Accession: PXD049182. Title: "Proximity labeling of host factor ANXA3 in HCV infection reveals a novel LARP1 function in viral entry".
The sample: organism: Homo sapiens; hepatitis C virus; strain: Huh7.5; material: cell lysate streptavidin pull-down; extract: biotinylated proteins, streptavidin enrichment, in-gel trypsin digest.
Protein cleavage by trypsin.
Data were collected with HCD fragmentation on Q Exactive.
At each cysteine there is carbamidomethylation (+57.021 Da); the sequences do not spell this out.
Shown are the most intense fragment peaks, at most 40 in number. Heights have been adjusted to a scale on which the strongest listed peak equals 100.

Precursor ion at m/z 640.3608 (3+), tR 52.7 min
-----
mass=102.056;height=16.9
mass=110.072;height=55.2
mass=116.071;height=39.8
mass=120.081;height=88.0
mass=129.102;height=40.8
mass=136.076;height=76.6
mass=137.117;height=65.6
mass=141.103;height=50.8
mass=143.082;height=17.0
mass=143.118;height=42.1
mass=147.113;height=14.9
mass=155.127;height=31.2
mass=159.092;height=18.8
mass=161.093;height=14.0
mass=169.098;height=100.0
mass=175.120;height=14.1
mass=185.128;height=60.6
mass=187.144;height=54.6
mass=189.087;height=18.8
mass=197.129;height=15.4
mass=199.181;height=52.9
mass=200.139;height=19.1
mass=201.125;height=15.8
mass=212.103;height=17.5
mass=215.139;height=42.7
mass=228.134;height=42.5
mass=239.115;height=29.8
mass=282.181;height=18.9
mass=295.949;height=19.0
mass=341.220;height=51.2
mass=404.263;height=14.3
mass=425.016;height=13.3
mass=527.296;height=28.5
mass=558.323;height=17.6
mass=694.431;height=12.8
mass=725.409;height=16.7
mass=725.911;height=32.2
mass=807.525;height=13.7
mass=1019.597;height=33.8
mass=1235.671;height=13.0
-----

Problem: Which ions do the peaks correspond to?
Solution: 185.13 [y1], 558.32 [y4], 694.43 [y5], 807.53 [y6], 404.26 [y6^2+], 1019.60 [y8], 1235.67 [y10], 725.41 [y12^2+], 189.09 [b2], 161.09 [a2], 282.18 [internal PAI], 102.06 [imm. E], 136.08 [imm. Y]

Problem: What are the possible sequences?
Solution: STPAITLESPDIK(+8)YPLR(+10) - 0.99

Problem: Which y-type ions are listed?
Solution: y1, y4, y5, y6, y8, y10 and y12.